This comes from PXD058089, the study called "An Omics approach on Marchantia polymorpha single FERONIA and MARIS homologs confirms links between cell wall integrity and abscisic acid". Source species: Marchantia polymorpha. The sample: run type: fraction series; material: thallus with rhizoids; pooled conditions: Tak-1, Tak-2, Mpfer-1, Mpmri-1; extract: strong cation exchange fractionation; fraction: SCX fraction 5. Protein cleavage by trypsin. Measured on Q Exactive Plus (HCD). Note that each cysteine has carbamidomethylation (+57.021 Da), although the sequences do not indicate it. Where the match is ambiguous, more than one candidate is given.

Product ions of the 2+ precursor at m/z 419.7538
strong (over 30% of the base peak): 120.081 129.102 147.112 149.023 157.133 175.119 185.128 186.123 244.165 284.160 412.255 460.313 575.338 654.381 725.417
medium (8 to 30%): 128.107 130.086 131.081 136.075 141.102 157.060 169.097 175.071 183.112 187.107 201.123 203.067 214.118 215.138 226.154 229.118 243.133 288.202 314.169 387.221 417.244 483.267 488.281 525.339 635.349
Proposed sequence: LAELPAPK
Confidence in the match: 99%
Elemental formula: C39H67N9O11
Calculated mass: 837.4960 Da
Precursor error: -3.5 ppm
Cleavages seen: 6 of 7
Protein's organism: Marchantia polymorpha
Measured neutral mass: 837.493 Da
Order not shown by the fragments: P5-A6
Peak assignments:
412.255  y4
157.133  a2
244.165  y2
725.417  y7
654.381  y6
185.128  b2
129.102  y1-H2O
147.112  y1
525.339  y5
243.133  internal-EL
314.169  b3
215.138  internal-EL-CO
141.102  internal-PA-CO
130.086  y1-NH3
169.097  internal-PA
226.154  y2-H2O